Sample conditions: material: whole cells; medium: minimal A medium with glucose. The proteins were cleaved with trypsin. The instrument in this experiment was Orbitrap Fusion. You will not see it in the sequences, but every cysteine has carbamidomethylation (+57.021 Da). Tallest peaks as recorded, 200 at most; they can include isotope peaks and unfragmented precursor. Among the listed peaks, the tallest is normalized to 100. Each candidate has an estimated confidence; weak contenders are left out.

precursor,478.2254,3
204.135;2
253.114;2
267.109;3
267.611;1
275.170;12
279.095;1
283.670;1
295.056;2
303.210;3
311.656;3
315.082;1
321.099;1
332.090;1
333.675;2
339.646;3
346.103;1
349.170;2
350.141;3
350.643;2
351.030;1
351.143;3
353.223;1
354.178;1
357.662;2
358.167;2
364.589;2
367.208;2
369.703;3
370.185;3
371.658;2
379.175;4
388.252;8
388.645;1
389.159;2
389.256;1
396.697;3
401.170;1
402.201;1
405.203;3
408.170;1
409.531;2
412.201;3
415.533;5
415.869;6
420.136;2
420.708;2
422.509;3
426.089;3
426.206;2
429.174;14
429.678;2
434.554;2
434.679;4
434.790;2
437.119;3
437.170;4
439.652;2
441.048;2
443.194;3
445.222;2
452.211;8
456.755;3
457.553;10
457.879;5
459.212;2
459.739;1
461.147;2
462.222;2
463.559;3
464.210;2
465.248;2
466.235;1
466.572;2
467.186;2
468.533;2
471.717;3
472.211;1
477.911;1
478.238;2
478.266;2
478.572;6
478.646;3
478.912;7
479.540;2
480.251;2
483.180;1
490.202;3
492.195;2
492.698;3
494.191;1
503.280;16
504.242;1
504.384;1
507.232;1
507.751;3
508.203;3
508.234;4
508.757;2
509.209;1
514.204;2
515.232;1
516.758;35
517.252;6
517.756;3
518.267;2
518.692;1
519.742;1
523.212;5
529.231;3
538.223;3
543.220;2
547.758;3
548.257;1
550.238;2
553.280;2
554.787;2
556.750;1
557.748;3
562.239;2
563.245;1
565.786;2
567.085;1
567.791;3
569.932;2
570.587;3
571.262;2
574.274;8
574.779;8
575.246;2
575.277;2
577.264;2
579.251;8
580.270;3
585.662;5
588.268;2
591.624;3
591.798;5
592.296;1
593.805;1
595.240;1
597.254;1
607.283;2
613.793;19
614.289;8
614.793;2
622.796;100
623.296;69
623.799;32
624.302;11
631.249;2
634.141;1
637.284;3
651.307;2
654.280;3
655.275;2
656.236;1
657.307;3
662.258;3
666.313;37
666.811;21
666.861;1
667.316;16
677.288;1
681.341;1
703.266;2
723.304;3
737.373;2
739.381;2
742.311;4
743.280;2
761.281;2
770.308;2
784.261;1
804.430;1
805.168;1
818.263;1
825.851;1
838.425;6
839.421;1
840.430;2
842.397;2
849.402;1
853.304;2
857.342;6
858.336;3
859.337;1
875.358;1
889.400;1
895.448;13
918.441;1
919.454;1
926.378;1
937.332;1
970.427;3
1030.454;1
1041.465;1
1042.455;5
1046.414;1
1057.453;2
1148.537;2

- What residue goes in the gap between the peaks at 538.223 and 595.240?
  Observed 57.017, residue mass 57.021, matched to glycine (G).

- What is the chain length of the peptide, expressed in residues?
  14 residues.

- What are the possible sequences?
  TSPDHGTAYDIAGK - very high

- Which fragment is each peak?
  204.135 y2 +GK
275.170 y3 +A
388.252 y4 +I
503.280 y5 +D
333.675 y6++ +Y
737.373 y7 +A
838.425 y8 +T
895.448 y9 +G
516.758 y10++ +H
574.274 y11++ +D
622.796 y12++ +P
415.533 y12+++
666.313 y13++ +S
538.223 b5
595.240 b6 +G
523.212 b10++
507.751 y10-H2O++
613.793 y12-H2O++
657.307 y13-H2O++
339.646 b7-H2O++
514.204 b10-H2O++
279.095 int. YD
579.251 int. PDHGTA
389.256 y4 13C
415.869 y12+++ 13C
574.779 y11++ 13C
575.277 y11++ 13C2
614.289 y12-H2O++ 13C
614.793 y12-H2O++ 13C2
623.296 y12++ 13C
623.799 y12++ 13C2
624.302 y12++ 13C3
666.811 y13++ 13C
667.316 y13++ 13C2
839.421 y8 13C